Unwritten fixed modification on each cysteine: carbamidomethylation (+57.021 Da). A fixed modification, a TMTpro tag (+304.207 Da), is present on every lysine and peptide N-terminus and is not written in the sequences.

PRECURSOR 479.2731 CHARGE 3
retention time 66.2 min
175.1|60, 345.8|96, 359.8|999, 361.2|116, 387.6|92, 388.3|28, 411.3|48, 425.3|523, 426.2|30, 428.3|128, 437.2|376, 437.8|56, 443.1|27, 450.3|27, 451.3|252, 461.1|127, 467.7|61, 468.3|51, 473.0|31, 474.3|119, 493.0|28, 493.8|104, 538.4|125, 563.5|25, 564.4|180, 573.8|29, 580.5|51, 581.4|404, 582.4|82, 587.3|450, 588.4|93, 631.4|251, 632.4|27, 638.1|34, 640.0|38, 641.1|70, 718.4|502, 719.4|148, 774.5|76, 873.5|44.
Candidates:
* YLHMLLADR (confident)
Calculated mass: 1434.7978 Da
Error: -0.2 ppm
Explained intensity: 65%
Bonds covered: 7 of 8
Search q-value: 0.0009
Protein's organism: Homo sapiens
Neutral mass: 1434.797 Da
Residues whose order the peaks leave open: H3-M4
Annotated peaks: 175.1 y1, 361.2 y3, 474.3 y4, 587.3 y5, 428.3 y7(2+), 468.3 b1, 581.4 b2, 425.3 b4(2+), 538.4 b6(2+), 573.8 b7(2+), 631.4 b8(2+), 359.8 y6(2+) or b3(2+), 718.4 y6 or b3, 582.4 b2 M+1, 588.4 y5 M+1

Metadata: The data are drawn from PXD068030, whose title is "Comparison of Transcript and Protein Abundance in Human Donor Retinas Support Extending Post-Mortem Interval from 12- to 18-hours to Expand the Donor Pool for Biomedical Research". Source organism: Homo sapiens. The sample: material: retina (macular punch inferior to fovea); mixed in multiplex: post-mortem interval 12 h and 18 h, 7 donors; fraction: high pH fraction 33% acetonitrile. Proteolytic enzyme: trypsin. MS instrument: Orbitrap Eclipse | fragmentation: CID. Low-resolution MS/MS; allow 0.5 m/z on fragment masses.